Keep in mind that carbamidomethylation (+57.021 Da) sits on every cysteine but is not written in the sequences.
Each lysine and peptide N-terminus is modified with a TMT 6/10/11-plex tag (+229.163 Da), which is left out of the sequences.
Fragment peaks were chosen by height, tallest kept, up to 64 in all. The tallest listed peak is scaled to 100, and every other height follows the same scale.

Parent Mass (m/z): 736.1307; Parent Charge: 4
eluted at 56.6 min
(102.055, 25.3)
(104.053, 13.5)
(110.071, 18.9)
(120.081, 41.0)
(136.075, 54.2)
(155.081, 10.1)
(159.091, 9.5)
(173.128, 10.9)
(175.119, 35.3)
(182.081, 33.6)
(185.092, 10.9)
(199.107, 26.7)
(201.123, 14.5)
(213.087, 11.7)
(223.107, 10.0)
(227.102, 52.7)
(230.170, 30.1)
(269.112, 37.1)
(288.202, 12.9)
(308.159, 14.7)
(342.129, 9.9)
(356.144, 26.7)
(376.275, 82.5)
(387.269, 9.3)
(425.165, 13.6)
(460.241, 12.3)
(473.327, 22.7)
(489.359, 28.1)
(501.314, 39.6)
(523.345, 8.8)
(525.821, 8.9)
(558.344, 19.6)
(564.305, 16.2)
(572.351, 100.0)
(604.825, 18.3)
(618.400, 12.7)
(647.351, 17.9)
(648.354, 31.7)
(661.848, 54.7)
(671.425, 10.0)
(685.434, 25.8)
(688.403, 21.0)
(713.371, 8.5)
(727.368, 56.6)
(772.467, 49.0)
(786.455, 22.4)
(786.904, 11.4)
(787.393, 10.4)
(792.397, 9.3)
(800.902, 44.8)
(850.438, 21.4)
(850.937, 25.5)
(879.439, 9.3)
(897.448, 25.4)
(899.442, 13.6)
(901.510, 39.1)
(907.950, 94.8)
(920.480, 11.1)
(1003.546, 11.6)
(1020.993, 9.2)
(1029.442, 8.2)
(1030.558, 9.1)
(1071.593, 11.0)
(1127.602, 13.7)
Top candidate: TLNIN(deam)GVEHNMFVDPEESLANVLR, 99%
Mods: deamidation on N5 | Elemental formula: C125[13C]4H206N33[15N]O42S | Calculated mass: 2940.4854 Da | Mass error: +2.8 ppm | Neutral mass: 2940.494 Da
Annotation: 102.055 [imm(E)], 104.053 [imm(M)], 110.071 [imm(H)], 120.081 [imm(F)], 173.128 [int(SL-CO)], 175.119 [y1], 185.092 [int(DP-CO)], 199.107 [int(PE-CO)], 201.123 [int(SL)], 213.087 [int(DP)], 227.102 [int(PE)], 230.170 [whole tag], 288.202 [y2], 342.129 [int(DPE)], 356.144 [int(PEE)], 387.269 [y3], 501.314 [y4], 558.344 [b3], 564.305 [y10 2+], 572.351 [y5], 604.825 [b9 2+], 661.848 [b10 2+], 671.425 [b4], 685.434 [y6], 727.368 [b11 2+], 772.467 [y7], 786.455 [b5], 800.902 [b12 2+], 850.438 [b13 2+], 850.937 [b13 2+ iso1], 899.442 [b14-NH3 2+], 901.510 [y8], 907.950 [b14 2+], 1020.993 [b16 2+], 1030.558 [y9], 1071.593 [b8], 1127.602 [y10]

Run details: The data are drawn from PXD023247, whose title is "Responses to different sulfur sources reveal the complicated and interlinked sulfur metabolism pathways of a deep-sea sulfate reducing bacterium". The biological material was derived from Oceanidesulfovibrio marinus. Digestion protease: trypsin. The peptide ions were fragmented by HCD; the mass spectrometer was Q Exactive Plus.